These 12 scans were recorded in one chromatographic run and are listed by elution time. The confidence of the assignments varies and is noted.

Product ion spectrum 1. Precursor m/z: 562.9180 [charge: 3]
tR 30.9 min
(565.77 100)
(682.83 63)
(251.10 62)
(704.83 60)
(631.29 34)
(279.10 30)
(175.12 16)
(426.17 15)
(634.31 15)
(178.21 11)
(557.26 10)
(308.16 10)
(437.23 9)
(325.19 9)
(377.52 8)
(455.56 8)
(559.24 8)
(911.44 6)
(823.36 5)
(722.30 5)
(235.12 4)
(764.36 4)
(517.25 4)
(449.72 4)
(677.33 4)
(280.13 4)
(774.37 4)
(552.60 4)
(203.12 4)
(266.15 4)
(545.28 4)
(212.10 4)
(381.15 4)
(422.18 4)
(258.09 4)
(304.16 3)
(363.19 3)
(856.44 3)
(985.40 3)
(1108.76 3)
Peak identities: 175.12 [y1], 437.23 [y8++], 517.25 [y9++], 565.77 [y10++], 631.29 [y11++], 704.83 [y12++], 279.10 [b2], 426.17 [b3], 856.44 [y8-NH3], 557.26 [y10-NH3++], 251.10 [a2], 258.09 [internal PC(cam)]
Best candidate: DYFMPC(cam)PGRGHGHR
Reliability: highly likely, 90%

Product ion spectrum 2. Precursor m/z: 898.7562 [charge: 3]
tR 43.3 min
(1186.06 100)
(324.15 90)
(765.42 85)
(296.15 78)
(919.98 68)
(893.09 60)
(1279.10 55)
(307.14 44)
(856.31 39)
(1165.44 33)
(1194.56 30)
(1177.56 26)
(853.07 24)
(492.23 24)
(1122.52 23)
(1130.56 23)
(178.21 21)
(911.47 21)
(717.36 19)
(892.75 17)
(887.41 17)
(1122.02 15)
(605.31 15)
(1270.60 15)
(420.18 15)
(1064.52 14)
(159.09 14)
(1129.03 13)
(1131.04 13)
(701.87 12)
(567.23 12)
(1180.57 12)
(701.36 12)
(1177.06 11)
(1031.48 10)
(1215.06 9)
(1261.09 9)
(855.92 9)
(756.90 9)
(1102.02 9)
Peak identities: 307.14 [y2], 492.23 [y4], 605.31 [y5], 765.42 [y13++], 919.98 [y16++], 1064.52 [y18++], 1129.03 [y19++], 1186.06 [y20++], 1279.10 [y21++], 853.07 [y21+++], 324.15 [b2], 567.23 [b4], 856.31 [b6], 1165.44 [b9], 1102.02 [b18++], 1194.56 [b20++], 756.90 [y13-NH3++], 911.47 [y16-NH3++], 1177.06 [y20-H2O++], 1177.56 [y20-NH3++], 1270.60 [y21-NH3++], 420.18 [b3-H2O], 1122.02 [b19-NH3++], 296.15 [a2], 892.75 [p-H2O+++], 893.09 [p-NH3+++], 159.09 [immonium W], 1122.52 [b19-NH3++ isotope]
Best candidate: HWNEC(cam)EPPDSRRPSEIVIGQC(cam)K
Reliability: highly likely, 90%

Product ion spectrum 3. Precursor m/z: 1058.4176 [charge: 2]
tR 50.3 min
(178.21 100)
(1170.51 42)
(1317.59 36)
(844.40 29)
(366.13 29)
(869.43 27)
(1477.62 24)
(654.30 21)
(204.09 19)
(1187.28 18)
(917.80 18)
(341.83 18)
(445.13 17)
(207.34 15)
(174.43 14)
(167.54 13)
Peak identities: 654.30 [y5], 869.43 [y7], 1170.51 [y10], 1317.59 [y11], 1477.62 [y12], 366.13 [b3]
Best candidate: YSDASDC(cam)FGEDSKAFC(cam)EK
Reliability: highly likely, 90%

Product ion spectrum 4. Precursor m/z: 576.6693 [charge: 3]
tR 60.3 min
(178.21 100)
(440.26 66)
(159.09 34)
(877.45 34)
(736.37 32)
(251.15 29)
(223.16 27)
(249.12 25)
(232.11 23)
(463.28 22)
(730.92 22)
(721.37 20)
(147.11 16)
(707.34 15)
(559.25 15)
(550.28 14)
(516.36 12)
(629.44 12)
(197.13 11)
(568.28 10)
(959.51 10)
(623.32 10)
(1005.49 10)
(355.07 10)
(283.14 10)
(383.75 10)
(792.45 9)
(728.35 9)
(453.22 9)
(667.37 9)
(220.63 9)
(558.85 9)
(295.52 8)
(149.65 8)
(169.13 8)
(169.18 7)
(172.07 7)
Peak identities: 147.11 [y1], 516.36 [y5], 629.44 [y6], 383.75 [y7++], 251.15 [b2], 721.37 [b6], 550.28 [b9++], 730.92 [y13-NH3++], 223.16 [a2]
Best candidate: HIQNIDIQHLAGKLK
Reliability: highly likely, 90%

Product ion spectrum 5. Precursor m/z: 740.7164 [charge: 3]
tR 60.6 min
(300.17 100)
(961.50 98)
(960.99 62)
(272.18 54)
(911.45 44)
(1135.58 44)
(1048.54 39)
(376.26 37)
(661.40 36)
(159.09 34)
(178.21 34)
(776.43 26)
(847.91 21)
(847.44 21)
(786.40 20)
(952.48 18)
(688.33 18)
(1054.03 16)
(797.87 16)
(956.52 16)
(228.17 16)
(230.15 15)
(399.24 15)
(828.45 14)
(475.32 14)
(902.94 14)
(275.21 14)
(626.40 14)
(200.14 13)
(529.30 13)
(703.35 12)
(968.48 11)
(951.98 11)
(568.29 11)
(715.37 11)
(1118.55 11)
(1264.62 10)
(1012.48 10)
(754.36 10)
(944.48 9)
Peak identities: 275.21 [y2], 376.26 [y3], 475.32 [y4], 661.40 [y5], 776.43 [y6], 961.50 [y8], 1048.54 [y9], 1135.58 [y10], 568.29 [y10++], 1264.62 [y11], 754.36 [y13++], 797.87 [y14++], 911.45 [y16++], 960.99 [y17++], 1054.03 [y18++], 300.17 [b2], 399.24 [b3], 626.40 [b5], 828.45 [b7], 956.52 [b8], 944.48 [y8-NH3], 1118.55 [y10-NH3], 688.33 [y12-NH3++], 902.94 [y16-NH3++], 951.98 [y17-H2O++], 952.48 [y17-NH3++], 272.18 [a2], 228.17 [internal VK], 230.15 [internal TK], 159.09 [immonium W]
Best candidate: IWVKVSDQESSNADWVTKK
Reliability: almost certain, 99%

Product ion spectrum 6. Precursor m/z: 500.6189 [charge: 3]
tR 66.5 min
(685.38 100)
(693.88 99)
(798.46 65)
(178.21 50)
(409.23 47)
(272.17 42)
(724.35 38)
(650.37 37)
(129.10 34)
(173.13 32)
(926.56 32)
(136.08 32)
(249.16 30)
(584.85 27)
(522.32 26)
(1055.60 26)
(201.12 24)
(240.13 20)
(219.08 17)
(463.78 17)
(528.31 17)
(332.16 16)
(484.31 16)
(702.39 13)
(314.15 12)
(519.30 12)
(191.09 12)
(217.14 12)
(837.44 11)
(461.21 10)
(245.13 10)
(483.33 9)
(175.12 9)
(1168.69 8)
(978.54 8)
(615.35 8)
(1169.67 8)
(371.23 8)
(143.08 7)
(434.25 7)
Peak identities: 175.12 [y1], 272.17 [y2], 409.23 [y3], 522.32 [y4], 685.38 [y5], 798.46 [y6], 926.56 [y7], 463.78 [y7++], 1055.60 [y8], 528.31 [y8++], 1168.69 [y9], 584.85 [y9++], 650.37 [y10++], 693.88 [y11++], 201.12 [b2], 332.16 [b3], 702.39 [b6], 978.54 [b8], 519.30 [y8-H2O++], 314.15 [b3-H2O], 173.13 [a2], 191.09 [internal SM-CO], 217.14 [internal ML-CO], 219.08 [internal SM], 245.13 [internal ML], 371.23 [internal LEK], 461.21 [internal SMLE], 484.31 [internal LEKI], 136.08 [immonium Y]
Best candidate: ISMLEKIYIHPR
Reliability: almost certain, 99%

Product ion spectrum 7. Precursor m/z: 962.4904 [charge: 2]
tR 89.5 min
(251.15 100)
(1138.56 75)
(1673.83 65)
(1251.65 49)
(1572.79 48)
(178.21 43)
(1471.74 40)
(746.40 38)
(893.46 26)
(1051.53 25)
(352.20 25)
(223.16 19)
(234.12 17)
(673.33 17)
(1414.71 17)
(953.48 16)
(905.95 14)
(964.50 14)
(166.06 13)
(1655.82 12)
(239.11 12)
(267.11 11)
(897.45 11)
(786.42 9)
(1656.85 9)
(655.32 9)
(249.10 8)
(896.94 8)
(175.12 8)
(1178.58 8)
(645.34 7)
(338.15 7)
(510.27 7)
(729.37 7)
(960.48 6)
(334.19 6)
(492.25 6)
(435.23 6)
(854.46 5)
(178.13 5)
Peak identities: 175.12 [y1], 746.40 [y7], 893.46 [y8], 964.50 [y9], 1051.53 [y10], 1138.56 [y11], 1251.65 [y12], 1414.71 [y13], 1471.74 [y14], 1572.79 [y15], 1673.83 [y16], 905.95 [y17++], 251.15 [b2], 352.20 [b3], 510.27 [b5], 673.33 [b6], 786.42 [b7], 960.48 [b9], 1178.58 [b11], 729.37 [y7-NH3], 1655.82 [y16-H2O], 896.94 [y17-H2O++], 334.19 [b3-H2O], 435.23 [b4-H2O], 492.25 [b5-H2O], 655.32 [b6-H2O], 223.16 [a2], 953.48 [p-H2O++], 239.11 [internal HT]
Best candidate: LHTTGYISSAFPFGAAQR
Reliability: almost certain, 99%

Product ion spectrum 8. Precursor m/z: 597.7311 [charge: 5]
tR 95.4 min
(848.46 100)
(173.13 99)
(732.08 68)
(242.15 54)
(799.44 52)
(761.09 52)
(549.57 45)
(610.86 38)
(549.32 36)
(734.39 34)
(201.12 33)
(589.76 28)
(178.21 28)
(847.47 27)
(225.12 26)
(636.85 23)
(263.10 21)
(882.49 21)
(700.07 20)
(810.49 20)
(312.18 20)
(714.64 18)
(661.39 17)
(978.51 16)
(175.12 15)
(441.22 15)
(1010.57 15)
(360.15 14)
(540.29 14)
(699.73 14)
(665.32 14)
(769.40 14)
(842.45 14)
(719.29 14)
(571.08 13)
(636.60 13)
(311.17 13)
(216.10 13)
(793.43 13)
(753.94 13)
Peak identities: 175.12 [y1], 312.18 [y2], 441.22 [y3], 540.29 [y4], 769.40 [y6], 882.49 [y7], 1010.57 [y8], 610.86 [y10++], 753.94 [y13++], 810.49 [y14++], 661.39 [y17+++], 699.73 [y18+++], 732.08 [y19+++], 761.09 [y20+++], 799.44 [y21+++], 848.46 [y22+++], 242.15 [b2], 225.12 [b2-NH3], 311.17 [b3-H2O], 173.13 [internal SL-CO], 201.12 [internal SL], 216.10 [internal QS], 263.10 [internal FD], 360.15 [internal PDF], 700.07 [y18+++ isotope]
Best candidate: LQSLFDSPDFSKITGKPIKLTQVEHR
Reliability: almost certain, 99%

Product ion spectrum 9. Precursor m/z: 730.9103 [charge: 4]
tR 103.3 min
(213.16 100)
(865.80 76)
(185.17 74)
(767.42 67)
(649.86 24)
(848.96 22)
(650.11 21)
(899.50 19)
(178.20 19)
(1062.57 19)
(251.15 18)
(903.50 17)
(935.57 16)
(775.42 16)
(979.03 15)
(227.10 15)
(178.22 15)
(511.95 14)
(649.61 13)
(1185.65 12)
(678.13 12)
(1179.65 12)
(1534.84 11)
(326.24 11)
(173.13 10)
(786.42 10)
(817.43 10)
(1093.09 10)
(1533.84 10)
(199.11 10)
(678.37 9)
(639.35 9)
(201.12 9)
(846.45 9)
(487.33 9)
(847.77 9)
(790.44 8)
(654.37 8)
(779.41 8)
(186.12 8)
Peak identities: 487.33 [y4], 935.57 [y8], 1179.65 [y10], 654.37 [y11++], 1533.84 [y13], 767.42 [y13++], 511.95 [y13+++], 848.96 [y14++], 979.03 [y16++], 790.44 [y20+++], 865.80 [y22+++], 649.61 [y22++++], 903.50 [y23+++], 213.16 [b2], 326.24 [b3], 185.17 [a2], 186.12 [internal GK], 199.11 [internal PT], 227.10 [internal PE], 251.15 [internal HI], 639.35 [internal PEGKQV], 649.86 [y22++++ isotope], 650.11 [y22++++ 2nd isotope], 1534.84 [y13 isotope]
Best candidate: LVIPEGKQVFLYPEKDEPTHILNIK
Reliability: highly likely, 90%

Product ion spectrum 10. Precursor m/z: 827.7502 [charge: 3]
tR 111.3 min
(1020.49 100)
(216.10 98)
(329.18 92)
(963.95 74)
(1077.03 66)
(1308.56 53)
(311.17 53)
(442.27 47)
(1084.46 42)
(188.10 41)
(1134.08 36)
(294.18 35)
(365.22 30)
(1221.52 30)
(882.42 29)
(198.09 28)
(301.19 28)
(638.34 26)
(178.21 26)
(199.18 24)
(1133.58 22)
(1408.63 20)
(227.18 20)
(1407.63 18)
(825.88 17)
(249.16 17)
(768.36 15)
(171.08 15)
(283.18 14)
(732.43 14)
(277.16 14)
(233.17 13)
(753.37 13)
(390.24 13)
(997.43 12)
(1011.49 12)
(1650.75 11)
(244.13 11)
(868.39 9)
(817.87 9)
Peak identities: 294.18 [y2], 365.22 [y3], 638.34 [y5], 753.37 [y6], 868.39 [y7], 997.43 [y8], 1084.46 [y9], 1221.52 [y10], 1308.56 [y11], 1407.63 [y12], 768.36 [y13++], 1650.75 [y14], 825.88 [y14++], 882.42 [y15++], 963.95 [y16++], 1020.49 [y17++], 1077.03 [y18++], 1133.58 [y19++], 216.10 [b2], 329.18 [b3], 442.27 [b4], 277.16 [y2-NH3], 1011.49 [y17-H2O++], 198.09 [b2-H2O], 311.17 [b3-H2O], 188.10 [a2], 301.19 [a3], 199.18 [internal LI-CO], 227.18 [internal LI], 244.13 [internal DK], 390.24 [internal IIY], 1134.08 [y19++ isotope], 1408.63 [y12 isotope]
Best candidate: NTLIIYLDKVSHSEDDC(cam)IAFK
Reliability: almost certain, 99%

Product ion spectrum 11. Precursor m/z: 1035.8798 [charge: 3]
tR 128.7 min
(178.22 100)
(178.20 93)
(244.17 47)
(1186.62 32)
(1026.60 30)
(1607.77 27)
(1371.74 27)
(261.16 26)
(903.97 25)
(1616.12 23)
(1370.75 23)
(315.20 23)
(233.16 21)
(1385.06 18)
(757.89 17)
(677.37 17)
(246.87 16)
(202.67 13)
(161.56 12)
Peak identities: 244.17 [y2], 315.20 [y3], 1026.60 [y11], 1186.62 [y12], 1370.75 [y14], 261.16 [b2], 1607.77 [b14], 903.97 [b16++], 677.37 [y14-NH3++], 233.16 [a2]
Best candidate: LFVTNGERMPFSEVKALC(cam)AGLQATVAAPK
Reliability: highly likely, 90%

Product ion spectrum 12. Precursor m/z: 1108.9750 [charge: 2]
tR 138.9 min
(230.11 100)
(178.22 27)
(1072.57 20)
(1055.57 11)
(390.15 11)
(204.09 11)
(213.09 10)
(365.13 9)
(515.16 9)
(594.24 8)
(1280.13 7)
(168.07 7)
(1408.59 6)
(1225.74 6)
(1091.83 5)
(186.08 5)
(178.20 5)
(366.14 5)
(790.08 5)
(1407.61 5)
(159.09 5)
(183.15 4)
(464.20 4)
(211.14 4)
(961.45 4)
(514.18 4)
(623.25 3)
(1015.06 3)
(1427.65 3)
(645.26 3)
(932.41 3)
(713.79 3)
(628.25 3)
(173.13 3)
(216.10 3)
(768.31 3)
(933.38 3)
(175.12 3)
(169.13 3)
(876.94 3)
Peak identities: 230.11 [y2], 390.15 [y3], 594.24 [y5], 645.26 [b5], 213.09 [y2-NH3], 514.18 [b4-H2O], 515.16 [b4-NH3], 628.25 [b5-NH3], 932.41 [b8-H2O], 933.38 [b8-NH3], 365.13 [internal FGC(cam)], 464.20 [internal VFGC(cam)]
Best candidate: QC(cam)QDLGTFTENMVVFGC(cam)PN
Reliability: about even, 60%

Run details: The sample material stems from Macaca mulatta. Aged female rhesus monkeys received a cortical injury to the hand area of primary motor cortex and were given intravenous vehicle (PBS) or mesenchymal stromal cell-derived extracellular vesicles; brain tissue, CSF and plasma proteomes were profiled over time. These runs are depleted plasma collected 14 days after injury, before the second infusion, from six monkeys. High Select depletion of abundant plasma proteins, detergent-cocktail extraction, precipitation and on-pellet trypsin digestion (SEPOD); nano-LC on 65 cm CSH C18 column, 180 min gradient, Orbitrap Fusion Lumos DDA, 240k MS1, HCD MS2 in Orbitrap. Recorded for this sample: material: depleted plasma; health: cortical injury of primary motor cortex; time: 14 days after injury (before second infusion). Proteolysis: trypsin. The measurements used Orbitrap Fusion Lumos as the mass spectrometer and HCD for fragmentation.